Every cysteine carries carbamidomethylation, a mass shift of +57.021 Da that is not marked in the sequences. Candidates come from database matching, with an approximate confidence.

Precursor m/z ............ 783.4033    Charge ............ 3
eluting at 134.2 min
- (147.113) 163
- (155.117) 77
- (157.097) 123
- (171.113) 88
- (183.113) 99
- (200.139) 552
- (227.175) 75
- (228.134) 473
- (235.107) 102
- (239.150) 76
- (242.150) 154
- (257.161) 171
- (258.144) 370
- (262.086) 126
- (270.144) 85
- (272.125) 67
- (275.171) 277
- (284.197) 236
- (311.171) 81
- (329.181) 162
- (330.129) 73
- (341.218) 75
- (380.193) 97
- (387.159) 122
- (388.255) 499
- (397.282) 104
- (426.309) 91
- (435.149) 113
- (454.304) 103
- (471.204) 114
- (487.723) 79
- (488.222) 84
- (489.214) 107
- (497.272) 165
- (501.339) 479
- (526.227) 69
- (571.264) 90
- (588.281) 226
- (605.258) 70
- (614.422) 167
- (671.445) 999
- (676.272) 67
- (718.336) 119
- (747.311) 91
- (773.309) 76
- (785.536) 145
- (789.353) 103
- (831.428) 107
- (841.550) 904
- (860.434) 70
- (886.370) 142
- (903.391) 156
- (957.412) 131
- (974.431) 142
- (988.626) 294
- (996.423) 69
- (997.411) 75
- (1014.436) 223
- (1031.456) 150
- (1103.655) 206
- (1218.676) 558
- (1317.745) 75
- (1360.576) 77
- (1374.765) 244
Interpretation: NLTCVSNNAGVDDFGLGLLLQK [99%]
Mods: only the fixed ones
Molecular formula: C101H166N28O34S
Calculated monoisotopic mass: 2347.1842 Da
Error: +1.6 ppm
Cleavages seen: 18 of 21
Marked peaks: y1 147.11, int GV 157.10, int GL 171.11, a2 200.14, int LL 227.18, b2 228.13, int LQ 242.15, y2-H2O 257.16, y2-NH3 258.14, int TC 262.09, int GVD 272.13, y2 275.17, int LGL 284.20, b3-H2O 311.17, b3 329.18, int VDD 330.13, int GLGL 341.22, int SNNA 387.16, y3 388.26, int LGLL 397.28, int DDFG 435.15, b4-H2O 471.20, b4 489.21, y4 501.34, b5 588.28, y5 614.42, y6 671.45, b7 789.35, y8 841.55, b8-NH3 886.37, b8 903.39, b9-NH3 957.41, b9 974.43, y9 988.63, b10-NH3 1014.44, b10 1031.46, y10 1103.66, y11 1218.68, y12 1317.75, b13 1360.58, y13 1374.77

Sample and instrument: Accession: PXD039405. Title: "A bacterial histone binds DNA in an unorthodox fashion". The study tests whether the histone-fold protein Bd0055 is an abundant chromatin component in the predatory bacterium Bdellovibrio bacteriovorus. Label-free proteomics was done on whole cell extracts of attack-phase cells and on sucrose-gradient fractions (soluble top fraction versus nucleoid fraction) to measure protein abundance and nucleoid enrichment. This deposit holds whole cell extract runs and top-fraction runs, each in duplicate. Recorded for this sample: organism: Bdellovibrio bacteriovorus; material: cells; extract: whole cell extract; method: Q Exactive, HCD, 120 min gradient. The peptides come from proteins digested with trypsin. The data were collected using HCD fragmentation.